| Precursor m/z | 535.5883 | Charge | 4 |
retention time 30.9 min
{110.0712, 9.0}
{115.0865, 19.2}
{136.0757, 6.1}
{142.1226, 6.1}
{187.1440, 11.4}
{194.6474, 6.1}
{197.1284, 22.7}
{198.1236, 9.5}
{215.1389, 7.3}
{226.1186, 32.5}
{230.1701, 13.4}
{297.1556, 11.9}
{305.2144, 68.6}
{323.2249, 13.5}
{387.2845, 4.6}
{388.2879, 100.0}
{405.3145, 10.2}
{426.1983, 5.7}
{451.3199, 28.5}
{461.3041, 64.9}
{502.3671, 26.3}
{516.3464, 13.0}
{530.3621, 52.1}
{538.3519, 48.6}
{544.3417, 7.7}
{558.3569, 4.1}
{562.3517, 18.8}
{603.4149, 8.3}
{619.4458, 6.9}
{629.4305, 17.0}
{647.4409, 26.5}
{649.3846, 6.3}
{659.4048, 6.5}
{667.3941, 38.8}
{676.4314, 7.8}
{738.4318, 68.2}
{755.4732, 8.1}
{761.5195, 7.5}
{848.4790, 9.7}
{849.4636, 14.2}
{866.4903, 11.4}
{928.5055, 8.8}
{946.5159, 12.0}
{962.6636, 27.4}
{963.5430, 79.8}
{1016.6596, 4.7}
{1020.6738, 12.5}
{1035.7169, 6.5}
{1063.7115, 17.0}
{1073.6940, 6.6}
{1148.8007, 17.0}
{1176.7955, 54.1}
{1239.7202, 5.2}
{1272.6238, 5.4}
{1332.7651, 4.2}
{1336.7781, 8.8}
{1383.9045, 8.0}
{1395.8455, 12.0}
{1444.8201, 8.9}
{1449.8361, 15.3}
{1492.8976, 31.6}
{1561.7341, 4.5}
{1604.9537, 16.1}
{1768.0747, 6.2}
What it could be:
1) LTK(tmtpro)PK(tmtpro)PQAESK(tmtpro) [99%]
Elemental formula: C78[13C]21H170N18[15N]6O26 | Calculated monoisotopic mass: 2138.3245 Da | Mass error: -0.2 ppm | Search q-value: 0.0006 | Precursor neutral mass: 2138.324 Da | Order taken from the database: L1-T2
Explained peaks: 187.1440: a2, 197.1284: b2-H2O, 198.1236: internal PQ-CO, 215.1389: b2, 226.1186: internal PQ, 297.1556: internal PQA, 305.2144: cleaved tag, 426.1983: internal PQAE, 451.3199: y1, 502.3671: internal K(tmtpro)P-CO, 530.3621: internal K(tmtpro)P, 538.3519: y2, 619.4458: a3, 629.4305: b3-H2O, 647.4409: b3, 649.3846: y3-H2O, 667.3941: y3, 738.4318: y4, 755.4732: internal PK(tmtpro)PQ, 848.4790: y5-H2O, 849.4636: y5-NH3, 866.4903: y5, 946.5159: y6-NH3, 962.6636: internal K(tmtpro)PK(tmtpro), 963.5430: y6, 1063.7115: internal TK(tmtpro)PK(tmtpro), 1148.8007: a5, 1176.7955: b5, 1383.9045: b7-H2O, 1395.8455: y7, 1492.8976: y8

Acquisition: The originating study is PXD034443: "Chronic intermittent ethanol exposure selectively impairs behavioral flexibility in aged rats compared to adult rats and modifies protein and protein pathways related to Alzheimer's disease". Sample source (organism): Rattus norvegicus. Sample details: material: hippocampus; time: young adult (8 weeks old at start); tmt mix: ethanol gavage and water gavage rats; fraction: 13. Enzyme: trypsin. The spectra were recorded on Q Exactive HF.